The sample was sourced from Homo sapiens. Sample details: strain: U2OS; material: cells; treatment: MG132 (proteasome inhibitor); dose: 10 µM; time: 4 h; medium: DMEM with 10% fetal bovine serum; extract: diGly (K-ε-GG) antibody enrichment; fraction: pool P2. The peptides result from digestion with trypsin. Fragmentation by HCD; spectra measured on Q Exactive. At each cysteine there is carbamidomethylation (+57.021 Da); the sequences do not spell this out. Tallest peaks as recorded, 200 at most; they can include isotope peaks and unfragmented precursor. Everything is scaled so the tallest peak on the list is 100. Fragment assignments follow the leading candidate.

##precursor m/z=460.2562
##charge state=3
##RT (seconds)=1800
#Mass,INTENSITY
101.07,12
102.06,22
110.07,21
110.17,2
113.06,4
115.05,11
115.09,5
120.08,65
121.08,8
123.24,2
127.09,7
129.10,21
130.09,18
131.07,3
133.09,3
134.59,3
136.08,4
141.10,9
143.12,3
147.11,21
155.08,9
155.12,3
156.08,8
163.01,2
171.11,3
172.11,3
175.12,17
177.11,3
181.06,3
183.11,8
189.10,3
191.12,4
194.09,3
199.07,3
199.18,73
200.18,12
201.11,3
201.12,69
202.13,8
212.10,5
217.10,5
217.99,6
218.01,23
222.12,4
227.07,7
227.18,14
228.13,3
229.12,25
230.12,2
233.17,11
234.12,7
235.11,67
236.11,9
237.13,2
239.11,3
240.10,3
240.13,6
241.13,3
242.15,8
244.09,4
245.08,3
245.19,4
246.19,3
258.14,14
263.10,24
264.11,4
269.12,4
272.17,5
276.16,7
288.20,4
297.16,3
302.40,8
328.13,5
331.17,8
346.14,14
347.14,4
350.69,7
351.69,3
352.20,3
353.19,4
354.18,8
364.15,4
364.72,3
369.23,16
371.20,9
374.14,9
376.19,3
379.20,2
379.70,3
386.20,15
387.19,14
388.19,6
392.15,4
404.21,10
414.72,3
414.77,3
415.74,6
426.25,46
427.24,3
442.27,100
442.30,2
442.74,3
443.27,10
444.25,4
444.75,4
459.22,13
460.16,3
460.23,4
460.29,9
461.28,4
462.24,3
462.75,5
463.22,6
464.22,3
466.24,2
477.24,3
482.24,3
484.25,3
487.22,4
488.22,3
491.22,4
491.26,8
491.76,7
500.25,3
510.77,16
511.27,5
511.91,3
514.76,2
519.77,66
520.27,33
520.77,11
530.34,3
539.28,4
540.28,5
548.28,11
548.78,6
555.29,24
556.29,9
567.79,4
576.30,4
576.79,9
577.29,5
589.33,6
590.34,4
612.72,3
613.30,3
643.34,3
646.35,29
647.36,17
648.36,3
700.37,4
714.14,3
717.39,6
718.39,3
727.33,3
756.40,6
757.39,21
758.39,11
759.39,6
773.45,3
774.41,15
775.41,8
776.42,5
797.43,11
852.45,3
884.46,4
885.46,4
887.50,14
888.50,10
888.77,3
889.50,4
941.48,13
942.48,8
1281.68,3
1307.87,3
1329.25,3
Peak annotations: 175.12 -> y1 +R; 272.17 -> y2 +P; 369.23 -> y3 +P; 426.25 -> y4 +G; 555.29 -> y5 +E; 797.43 -> y6 +K[GG]; 884.46 -> y7 +S; 442.74 -> y7(2+); 941.48 -> y8 +G; 519.77 -> y9(2+) +P; 548.28 -> y10(2+) +G; 576.79 -> y11(2+) +G; 227.18 -> b2 +LL; 352.20 -> y3-NH3; 462.24 -> y8-H2O(2+); 510.77 -> y9-H2O(2+); 539.28 -> y10-H2O(2+); 567.79 -> y11-H2O(2+); 199.18 -> a2; 212.10 -> internal GGP; 228.13 -> internal LGG; 269.12 -> internal GGPG; 484.25 -> internal PGSK[GG]; 613.30 -> internal PGSK[GG]E; 102.06 -> Imm-E; 200.18 -> a2 13C; 511.27 -> y9-H2O(2+) 13C; 520.27 -> y9(2+) 13C; 520.77 -> y9(2+) 13C2; 548.78 -> y10(2+) 13C; 556.29 -> y5 13C; 577.29 -> y11(2+) 13C; 885.46 -> y7 13C; 942.48 -> y8 13C
Hits: {"LLGGPGSK[GG]EGPPR": 0.90}
Modifications: a diglycine remnant of ubiquitin on K8 | Theoretical neutral mass: 1377.7365 Da | Precursor error: +7.5 ppm | Backbone bonds with an ion: 11 of 12 | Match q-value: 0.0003 | Residues whose order the peaks leave open: none